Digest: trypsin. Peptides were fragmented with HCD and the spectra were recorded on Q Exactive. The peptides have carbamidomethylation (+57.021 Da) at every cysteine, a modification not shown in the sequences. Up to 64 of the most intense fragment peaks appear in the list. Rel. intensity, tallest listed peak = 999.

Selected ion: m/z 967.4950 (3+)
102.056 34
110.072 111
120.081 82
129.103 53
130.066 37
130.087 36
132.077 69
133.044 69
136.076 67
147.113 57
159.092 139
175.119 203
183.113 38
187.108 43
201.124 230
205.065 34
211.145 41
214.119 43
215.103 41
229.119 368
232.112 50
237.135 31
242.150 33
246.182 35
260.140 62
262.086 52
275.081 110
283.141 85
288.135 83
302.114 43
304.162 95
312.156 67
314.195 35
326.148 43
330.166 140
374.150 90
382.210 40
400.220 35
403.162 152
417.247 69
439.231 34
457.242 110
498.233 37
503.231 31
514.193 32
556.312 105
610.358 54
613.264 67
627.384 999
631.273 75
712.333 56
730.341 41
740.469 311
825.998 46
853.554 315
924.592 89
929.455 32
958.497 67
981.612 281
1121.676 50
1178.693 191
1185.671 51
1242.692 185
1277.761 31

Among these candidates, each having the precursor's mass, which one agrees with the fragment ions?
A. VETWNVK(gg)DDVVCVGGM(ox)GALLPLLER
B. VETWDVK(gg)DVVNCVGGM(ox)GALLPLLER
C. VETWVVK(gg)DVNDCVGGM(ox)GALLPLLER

VETWDVK(gg)DVVNCVGGM(ox)GALLPLLER, labeled B. Count of matched b and y ions: 13 for A, 15 for B and 13 for C.

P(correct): 99%
Peak assignments: 175.119 is y1, 304.162 is y2, 417.247 is y3, 627.384 is y5, 314.195 is y5^2, 740.469 is y6, 853.554 is y7, 924.592 is y8, 981.612 is y9, 1185.671 is y11, 1242.692 is y12, 229.119 is b2, 330.166 is b3, 631.273 is b5, 730.341 is b6, 400.220 is y3-17, 610.358 is y5-17, 556.312 is y10-17^2, 1121.676 is y11-64, 1178.693 is y12-64, 1277.761 is y13-64, 312.156 is b3-18, 498.233 is b4-18, 613.264 is b5-18, 712.333 is b6-18, 201.124 is a2, 187.108 is internal DV-28, 205.065 is internal GM(ox), 211.145 is internal LP, 214.119 is internal VN, 215.103 is internal DV, 242.150 is internal GAL, 260.140 is internal TW-28, 262.086 is internal GGM(ox), 275.081 is internal NC, 288.135 is internal TW, 302.114 is internal WD, 374.150 is internal VNC, 403.162 is internal TWD, 457.242 is internal DVK(gg), 102.056 is imm. E, 133.044 is imm. C(cam), 159.092 is imm. W